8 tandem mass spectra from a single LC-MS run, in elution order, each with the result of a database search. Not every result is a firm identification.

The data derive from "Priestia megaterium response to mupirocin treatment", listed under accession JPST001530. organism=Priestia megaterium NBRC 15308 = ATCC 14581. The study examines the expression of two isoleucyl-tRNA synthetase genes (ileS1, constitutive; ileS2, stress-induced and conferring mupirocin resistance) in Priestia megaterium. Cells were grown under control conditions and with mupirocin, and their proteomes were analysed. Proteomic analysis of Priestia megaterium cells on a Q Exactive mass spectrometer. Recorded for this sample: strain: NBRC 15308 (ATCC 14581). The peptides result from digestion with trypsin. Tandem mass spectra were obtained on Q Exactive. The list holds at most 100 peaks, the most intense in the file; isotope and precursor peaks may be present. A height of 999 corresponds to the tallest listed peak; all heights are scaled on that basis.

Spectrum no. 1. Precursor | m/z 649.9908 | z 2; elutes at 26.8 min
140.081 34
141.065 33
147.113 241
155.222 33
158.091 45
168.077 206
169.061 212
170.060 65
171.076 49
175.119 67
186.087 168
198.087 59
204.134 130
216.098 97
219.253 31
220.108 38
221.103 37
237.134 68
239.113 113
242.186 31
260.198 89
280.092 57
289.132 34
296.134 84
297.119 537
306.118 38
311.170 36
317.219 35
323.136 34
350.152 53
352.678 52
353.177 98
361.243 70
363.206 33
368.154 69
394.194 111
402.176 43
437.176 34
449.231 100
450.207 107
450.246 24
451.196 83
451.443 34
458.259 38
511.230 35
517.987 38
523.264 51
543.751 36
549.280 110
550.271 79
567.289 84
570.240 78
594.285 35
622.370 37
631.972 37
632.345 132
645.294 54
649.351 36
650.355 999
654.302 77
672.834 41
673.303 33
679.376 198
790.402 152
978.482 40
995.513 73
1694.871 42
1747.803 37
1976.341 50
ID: no reliable match
Neutral mass: 1297.967 Da

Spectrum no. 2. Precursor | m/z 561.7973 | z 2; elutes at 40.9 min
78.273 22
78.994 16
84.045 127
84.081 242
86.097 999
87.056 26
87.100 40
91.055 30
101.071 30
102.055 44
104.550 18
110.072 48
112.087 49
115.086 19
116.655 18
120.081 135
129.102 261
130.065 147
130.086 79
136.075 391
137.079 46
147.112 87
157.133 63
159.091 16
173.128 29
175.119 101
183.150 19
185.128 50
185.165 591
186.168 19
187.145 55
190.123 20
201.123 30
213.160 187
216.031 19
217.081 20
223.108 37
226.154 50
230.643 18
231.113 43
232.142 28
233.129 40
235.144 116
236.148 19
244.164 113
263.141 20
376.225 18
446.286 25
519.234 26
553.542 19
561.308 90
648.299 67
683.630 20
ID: IVYVGSEMPK
Certainty: 0.65
Neutral mass: 1121.580 Da
Fragment matches: 147.112 y1, 244.164 y2, 648.299 y6, 213.160 b2, 376.225 b3, 129.102 y1-H2O, 130.086 y1-NH3, 226.154 y2-H2O, 185.165 a2, 217.081 SE internal, 84.045 E-H2O immonium, 84.081 K-NH3 immonium, 86.097 L/I immonium, 102.055 E immonium, 136.075 Y immonium, 87.100 L/I immonium isotope, 137.079 Y immonium isotope, 186.168 a2 isotope

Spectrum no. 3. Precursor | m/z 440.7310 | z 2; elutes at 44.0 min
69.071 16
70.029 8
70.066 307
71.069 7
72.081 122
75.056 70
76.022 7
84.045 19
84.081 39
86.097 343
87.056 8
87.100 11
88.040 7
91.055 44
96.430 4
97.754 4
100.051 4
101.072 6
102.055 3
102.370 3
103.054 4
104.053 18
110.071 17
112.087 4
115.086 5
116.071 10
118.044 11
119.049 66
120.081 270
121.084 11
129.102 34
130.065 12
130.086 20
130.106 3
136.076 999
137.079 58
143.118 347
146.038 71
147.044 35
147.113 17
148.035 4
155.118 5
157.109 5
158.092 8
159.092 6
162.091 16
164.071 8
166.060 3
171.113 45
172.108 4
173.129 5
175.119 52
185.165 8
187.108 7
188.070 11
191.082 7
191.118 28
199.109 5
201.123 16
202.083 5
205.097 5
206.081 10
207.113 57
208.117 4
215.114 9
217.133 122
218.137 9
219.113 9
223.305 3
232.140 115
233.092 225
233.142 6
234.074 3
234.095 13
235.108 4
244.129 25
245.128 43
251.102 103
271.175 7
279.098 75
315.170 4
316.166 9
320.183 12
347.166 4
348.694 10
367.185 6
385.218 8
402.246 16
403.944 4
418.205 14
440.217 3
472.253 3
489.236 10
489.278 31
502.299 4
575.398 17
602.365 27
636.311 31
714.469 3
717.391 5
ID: YDLSNLR
Certainty: 0.45
Also possible: YDLGREK (confidence 0.10)
Different peptides fit this precursor.
Neutral mass: 879.447 Da
Fragment matches, taking the likeliest candidate: 175.119 y1, 402.246 y3, 489.278 y4, 602.365 y5, 717.391 y6, 279.098 b2, 157.109 y1-H2O, 158.092 y1-NH3, 271.175 y2-NH3, 385.218 y3-NH3, 472.253 y4-NH3, 251.102 a2, 173.129 LS-CO internal, 201.123 LS internal, 202.083 SN internal, 86.097 L/I immonium, 87.056 N immonium, 88.040 D immonium, 112.087 R-NH3 immonium, 136.076 Y immonium, 87.100 L/I immonium isotope, 137.079 Y immonium isotope

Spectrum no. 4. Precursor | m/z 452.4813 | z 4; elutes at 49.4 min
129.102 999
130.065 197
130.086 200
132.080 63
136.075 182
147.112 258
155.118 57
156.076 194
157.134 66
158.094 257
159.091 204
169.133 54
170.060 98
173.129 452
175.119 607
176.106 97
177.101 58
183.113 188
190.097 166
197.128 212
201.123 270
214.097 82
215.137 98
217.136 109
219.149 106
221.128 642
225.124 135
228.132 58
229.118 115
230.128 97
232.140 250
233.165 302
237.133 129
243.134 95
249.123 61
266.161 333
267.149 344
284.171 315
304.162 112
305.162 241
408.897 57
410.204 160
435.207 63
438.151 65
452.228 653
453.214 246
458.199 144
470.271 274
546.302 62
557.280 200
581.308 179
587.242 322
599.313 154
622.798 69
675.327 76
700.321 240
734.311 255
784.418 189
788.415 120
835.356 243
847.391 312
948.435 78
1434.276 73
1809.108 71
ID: TFEERGDIFIESVHK
Certainty: 0.98
Mods: none
Monoisotopic mass: 1805.8948 Da
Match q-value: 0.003
Source protein: UDP-N-acetylmuramoylalanine--D-glutamate ligase (murD, A0A0B6AVF9)
Location: 433-447
Species: Priestia megaterium
Neutral mass: 1805.896 Da
Stretches of unproven order: T1-F2, E3-D7, F9-I10, S12-V13
Fragment matches: 147.112 y1, 284.171 y2, 470.271 y4, 599.313 y5, 249.123 b2, 835.356 b7, 948.435 b8, 129.102 y1-H2O, 130.086 y1-NH3, 266.161 y2-H2O, 581.308 y5-H2O, 221.128 a2, 458.199 ERGD internal

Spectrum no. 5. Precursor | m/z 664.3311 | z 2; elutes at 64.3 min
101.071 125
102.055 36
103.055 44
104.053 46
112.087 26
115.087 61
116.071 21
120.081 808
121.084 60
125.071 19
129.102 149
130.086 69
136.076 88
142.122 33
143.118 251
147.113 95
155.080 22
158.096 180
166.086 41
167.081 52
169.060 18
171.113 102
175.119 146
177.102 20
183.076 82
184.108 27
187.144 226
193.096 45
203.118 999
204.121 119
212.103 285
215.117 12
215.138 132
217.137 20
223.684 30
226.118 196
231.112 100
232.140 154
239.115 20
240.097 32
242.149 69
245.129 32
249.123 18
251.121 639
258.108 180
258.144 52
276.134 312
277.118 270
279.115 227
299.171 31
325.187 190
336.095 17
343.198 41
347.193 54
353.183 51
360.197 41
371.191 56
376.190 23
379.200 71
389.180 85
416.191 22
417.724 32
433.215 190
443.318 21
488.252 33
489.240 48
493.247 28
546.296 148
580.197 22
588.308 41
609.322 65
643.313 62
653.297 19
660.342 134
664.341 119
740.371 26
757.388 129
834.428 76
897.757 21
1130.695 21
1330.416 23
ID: no confident match
Neutral mass: 1326.648 Da

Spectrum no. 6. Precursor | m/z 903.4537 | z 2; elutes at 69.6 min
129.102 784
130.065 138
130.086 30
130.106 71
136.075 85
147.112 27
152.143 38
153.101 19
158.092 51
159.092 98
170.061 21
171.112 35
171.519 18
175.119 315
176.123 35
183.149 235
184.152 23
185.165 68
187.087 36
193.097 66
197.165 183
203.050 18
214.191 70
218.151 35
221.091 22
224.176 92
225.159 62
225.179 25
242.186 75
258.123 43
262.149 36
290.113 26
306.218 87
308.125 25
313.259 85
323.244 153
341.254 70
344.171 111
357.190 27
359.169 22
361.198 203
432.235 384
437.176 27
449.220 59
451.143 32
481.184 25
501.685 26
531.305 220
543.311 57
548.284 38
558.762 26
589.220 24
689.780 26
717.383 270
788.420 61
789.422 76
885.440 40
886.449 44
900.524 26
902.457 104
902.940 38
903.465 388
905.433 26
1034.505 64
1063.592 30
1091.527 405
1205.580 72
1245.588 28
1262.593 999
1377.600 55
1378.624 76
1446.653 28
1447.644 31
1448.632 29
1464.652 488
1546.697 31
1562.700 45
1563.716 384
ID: no reliable match
Neutral mass: 1804.893 Da

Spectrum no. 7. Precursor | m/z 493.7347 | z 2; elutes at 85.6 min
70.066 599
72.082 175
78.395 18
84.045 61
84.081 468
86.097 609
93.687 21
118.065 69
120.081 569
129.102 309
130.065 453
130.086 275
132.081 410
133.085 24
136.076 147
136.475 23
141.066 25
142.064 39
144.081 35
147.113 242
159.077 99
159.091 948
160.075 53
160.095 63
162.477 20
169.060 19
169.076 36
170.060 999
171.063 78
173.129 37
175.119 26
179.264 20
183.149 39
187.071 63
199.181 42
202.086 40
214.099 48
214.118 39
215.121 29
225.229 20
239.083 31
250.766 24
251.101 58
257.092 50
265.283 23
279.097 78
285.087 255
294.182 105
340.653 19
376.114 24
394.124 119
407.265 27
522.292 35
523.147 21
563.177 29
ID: WDYDLFK
Certainty: 0.70
Neutral mass: 985.455 Da
Fragment matches: 147.113 y1, 294.182 y2, 407.265 y3, 522.292 y4, 129.102 y1-H2O, 130.086 y1-NH3, 394.124 DYD internal, 84.081 K-NH3 immonium, 86.097 L/I immonium, 120.081 F immonium, 136.076 Y immonium, 159.091 W immonium, 160.095 W immonium isotope

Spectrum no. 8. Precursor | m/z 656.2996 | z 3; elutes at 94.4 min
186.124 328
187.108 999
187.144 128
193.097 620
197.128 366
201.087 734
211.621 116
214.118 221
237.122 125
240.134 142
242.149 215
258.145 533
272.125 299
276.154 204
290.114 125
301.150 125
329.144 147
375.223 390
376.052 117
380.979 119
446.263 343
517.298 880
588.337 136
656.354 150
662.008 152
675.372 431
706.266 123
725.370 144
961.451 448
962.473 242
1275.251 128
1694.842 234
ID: no reliable match
Neutral mass: 1965.877 Da